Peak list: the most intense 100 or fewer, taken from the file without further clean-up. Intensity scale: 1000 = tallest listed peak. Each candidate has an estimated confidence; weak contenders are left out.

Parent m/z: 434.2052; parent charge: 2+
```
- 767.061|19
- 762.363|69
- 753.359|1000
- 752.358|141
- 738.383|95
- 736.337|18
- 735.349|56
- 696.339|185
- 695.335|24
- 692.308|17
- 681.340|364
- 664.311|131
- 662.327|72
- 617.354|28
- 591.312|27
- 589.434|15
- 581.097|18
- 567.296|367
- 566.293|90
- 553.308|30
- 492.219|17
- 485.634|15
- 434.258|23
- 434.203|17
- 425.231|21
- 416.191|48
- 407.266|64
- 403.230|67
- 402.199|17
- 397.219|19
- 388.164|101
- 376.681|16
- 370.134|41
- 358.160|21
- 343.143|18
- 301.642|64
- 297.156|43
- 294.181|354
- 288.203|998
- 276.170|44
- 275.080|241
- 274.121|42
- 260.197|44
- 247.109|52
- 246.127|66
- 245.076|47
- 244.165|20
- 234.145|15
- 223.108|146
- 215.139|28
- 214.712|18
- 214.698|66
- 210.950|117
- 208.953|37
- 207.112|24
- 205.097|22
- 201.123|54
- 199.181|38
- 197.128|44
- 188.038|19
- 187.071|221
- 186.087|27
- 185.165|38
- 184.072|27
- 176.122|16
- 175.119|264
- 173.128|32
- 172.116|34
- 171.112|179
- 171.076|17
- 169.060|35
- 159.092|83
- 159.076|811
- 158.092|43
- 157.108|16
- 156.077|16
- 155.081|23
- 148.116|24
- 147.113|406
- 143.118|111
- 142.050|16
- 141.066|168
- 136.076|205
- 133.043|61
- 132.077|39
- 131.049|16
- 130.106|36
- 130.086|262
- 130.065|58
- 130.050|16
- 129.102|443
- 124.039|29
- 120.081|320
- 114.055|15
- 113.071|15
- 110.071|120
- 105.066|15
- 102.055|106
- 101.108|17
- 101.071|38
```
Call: DANC(cam)IFK
ID confidence: almost certain
Modified residues: carbamidomethylation on C4; Formula: C37H58N10O12S; Calculated monoisotopic mass: 866.3956 Da; Precursor error: +0.2 ppm; Share of listed intensity explained: 40%; Bond coverage: 5 of 6; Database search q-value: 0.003
Annotation:
ion	m/z
y1	147.113
y2	294.181
y3	407.266
y4	567.296
y5	681.340
b2	187.071
y1-H2O	129.102
y1-NH3	130.086
y2-H2O	276.170
y5-NH3	664.311
y6-NH3	735.349
b2-H2O	169.060
a2	159.076
parent++	434.203
internal NC(cam)I	388.164
immonium K	101.108
immonium F	120.081
immonium C(cam)	133.043
y1 isotope	148.116

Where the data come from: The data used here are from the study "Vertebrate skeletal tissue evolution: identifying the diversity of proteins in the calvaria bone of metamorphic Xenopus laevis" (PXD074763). The sample is from Xenopus laevis. Conditions of this sample: material: calvaria bone (frontoparietal); time: stage NF60 (metamorphic tadpole). Enzyme used for proteolysis: trypsin. Which instrument? Q Exactive HF-X. Fragment peaks have been charge-reduced to 1+ wherever their charge could be determined.